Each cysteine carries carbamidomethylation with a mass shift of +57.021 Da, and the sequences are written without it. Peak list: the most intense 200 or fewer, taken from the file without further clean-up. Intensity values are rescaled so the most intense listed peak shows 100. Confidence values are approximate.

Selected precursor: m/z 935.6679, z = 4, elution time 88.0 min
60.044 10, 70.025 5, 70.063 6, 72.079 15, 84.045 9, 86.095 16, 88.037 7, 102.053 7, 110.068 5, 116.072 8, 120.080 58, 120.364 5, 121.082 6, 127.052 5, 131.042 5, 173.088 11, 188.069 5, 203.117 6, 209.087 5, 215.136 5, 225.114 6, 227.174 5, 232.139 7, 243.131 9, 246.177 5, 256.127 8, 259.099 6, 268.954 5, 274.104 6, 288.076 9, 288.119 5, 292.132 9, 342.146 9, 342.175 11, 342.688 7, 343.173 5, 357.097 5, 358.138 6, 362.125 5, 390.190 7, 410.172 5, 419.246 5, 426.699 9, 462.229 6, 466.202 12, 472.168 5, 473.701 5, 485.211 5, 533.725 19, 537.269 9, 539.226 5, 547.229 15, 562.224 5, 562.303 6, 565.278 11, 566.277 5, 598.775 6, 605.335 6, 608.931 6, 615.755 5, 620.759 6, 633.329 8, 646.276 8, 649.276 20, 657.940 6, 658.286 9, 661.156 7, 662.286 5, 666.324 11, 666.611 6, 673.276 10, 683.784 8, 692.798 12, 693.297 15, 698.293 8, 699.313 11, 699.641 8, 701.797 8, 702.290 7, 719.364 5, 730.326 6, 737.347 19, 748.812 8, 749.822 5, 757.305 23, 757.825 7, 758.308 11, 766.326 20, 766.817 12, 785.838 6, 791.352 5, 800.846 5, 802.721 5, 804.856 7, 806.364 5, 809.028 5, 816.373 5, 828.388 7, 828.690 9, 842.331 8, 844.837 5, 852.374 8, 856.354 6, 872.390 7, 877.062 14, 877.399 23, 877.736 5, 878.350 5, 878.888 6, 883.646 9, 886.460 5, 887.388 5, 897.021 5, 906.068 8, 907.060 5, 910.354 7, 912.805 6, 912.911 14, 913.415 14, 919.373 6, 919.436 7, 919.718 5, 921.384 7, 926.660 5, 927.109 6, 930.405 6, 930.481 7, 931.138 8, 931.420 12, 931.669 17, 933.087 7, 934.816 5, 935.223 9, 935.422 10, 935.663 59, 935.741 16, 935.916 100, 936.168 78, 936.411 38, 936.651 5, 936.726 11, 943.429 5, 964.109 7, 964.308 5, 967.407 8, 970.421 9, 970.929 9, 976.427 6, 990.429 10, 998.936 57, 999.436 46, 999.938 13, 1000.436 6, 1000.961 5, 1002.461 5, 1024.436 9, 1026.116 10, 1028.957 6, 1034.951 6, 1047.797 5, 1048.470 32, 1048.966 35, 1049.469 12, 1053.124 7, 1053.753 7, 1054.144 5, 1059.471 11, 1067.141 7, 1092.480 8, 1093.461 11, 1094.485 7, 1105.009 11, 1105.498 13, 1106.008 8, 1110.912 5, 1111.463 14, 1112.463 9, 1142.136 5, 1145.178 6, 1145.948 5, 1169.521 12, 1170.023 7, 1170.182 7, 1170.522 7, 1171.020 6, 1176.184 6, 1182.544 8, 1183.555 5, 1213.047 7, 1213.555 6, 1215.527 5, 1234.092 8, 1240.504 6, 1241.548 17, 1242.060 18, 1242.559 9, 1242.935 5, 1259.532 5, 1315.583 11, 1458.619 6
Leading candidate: GGVHDVTADDGSFGSELVGDAGHTFEHTFDSEGVYK
Conf.: firm, 99%
Next best: none
Monoisotopic mass: 3738.6346 Da
Share of listed intensity explained: 58%
From protein: Halocyanin (hcp5, I3R6L9)
Position in protein: 104-139
Neutral mass: 3738.642 Da
Residues whose order the peaks leave open: G1-V3, H4-D5, A21-E26, H27-K36
Fragment assignments: immonium S 60.044; immonium V 72.079; immonium E-H2O 84.045; immonium L/I 86.095; immonium E 102.053; immonium F 120.080; immonium F 13C 121.082; int(EL-CO) 215.136; int(EL) 243.131; int(GSE) 274.104; int(TAD) 288.119; y7-H2O²⁺ 390.190; b9²⁺ 426.699; b5 466.202; b12-H2O²⁺ 547.229; b6 565.278; b6 13C 566.277; y16³⁺ 608.931; b13-H2O²⁺ 620.759; b14-H2O²⁺ 649.276; b14²⁺ 658.286; b7 666.324; b15-H2O²⁺ 692.798; b15-H2O²⁺ 13C 693.297; y19³⁺ 699.313; b15²⁺ 701.797; b8 737.347; b16-H2O²⁺ 757.305; b16²⁺ 766.326; y22³⁺ 809.028; b9 852.374; b18²⁺ 872.390; y24³⁺ 877.062; y24³⁺ 13C 877.399; y24³⁺ 13C2 877.736; y25³⁺ 906.068; y16²⁺ 912.911; y16²⁺ 13C 913.415; precursor-NH3⁴⁺ 931.420; precursor-NH3⁴⁺ 13C 931.669; precursor⁴⁺ 935.663; precursor⁴⁺ 13C 935.916; precursor⁴⁺ 13C2 936.168; precursor⁴⁺ 13C3 936.411; b10 967.407; y17²⁺ 970.421; y17²⁺ 13C 970.929; y18-NH3²⁺ 990.429; y18²⁺ 998.936; y18²⁺ 13C 999.436; y18²⁺ 13C2 999.938; y18²⁺ 13C3 1000.436; b11 1024.436; y19²⁺ 1048.470; y19²⁺ 13C 1048.966; y19²⁺ 13C2 1049.469; b12-H2O 1093.461; y20²⁺ 1105.009; b12 1111.463; b12 13C 1112.463; y21²⁺ 1169.521; y21²⁺ 13C 1170.023; y21²⁺ 13C2 1170.522; y21²⁺ 13C3 1171.020; y33³⁺ 1176.184; y10 1182.544; y10 13C 1183.555; y22²⁺ 1213.047; y22²⁺ 13C 1213.555; b13-H2O 1240.504; y23²⁺ 1241.548; y23²⁺ 13C 1242.060; y23²⁺ 13C2 1242.559

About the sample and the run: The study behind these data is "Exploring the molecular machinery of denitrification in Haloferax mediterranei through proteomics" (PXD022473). Sample from Haloferax mediterranei ATCC 33500. Membrane pellet solubilised with Triton X-100, enriched by DEAE-Sepharose then Q-Sepharose; TCA precipitation, reduction, alkylation, trypsin in-solution digestion, C18 desalting; Agilent 1290 LC with AdvanceBio peptide mapping column, 6550 QTOF, positive ESI, Auto MS/MS top 20. Experimental condition: strain: R-4 (ATCC 33500); material: membrane fraction (detergent micelles); genotype: wild type; treatment: anaerobic with 50 mM nitrate (denitrifying); time: 6 days anaerobic incubation; medium: 20% salt water with 0.5% yeast extract; extract: Triton X-100 solubilised membrane proteins; method: reversed-phase peptide LC, positive ESI QTOF, Auto MS/MS. Proteins were cut into peptides with trypsin. Precursors were fragmented using CID.